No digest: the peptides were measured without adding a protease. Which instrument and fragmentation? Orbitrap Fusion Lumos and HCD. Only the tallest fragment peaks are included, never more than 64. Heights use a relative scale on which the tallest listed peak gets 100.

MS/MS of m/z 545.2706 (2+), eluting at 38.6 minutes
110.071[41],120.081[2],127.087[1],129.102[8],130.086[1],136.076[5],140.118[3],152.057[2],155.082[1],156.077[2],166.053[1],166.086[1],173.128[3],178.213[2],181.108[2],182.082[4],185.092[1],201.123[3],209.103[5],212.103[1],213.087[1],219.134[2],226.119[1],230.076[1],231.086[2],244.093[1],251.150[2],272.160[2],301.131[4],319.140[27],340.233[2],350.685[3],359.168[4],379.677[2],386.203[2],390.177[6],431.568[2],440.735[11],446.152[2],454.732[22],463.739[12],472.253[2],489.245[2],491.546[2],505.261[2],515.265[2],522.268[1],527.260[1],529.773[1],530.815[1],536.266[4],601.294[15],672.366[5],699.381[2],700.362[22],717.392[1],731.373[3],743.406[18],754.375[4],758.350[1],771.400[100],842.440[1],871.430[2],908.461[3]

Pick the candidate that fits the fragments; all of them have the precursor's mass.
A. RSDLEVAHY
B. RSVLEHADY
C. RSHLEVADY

RSDLEVAHY, labeled A. b and y ions with a match: 14 for A, 3 for B and 3 for C.

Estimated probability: 0.99
Fragment matches: 110.071 = immonium H; 136.076 = immonium Y; 181.108 = int. AH-CO; 182.082 = y1; 209.103 = int. AH; 301.131 = y2-H2O; 319.140 = y2; 350.685 = b6^2+; 359.168 = b3; 386.203 = b7^2+; 390.177 = y3; 454.732 = b8^2+; 472.253 = b4; 489.245 = y4; 536.266 = parent-H2O^2+; 601.294 = b5; 672.366 = a6; 700.362 = b6; 731.373 = y6; 743.406 = a7; 754.375 = b7-NH3; 771.400 = b7; 908.461 = b8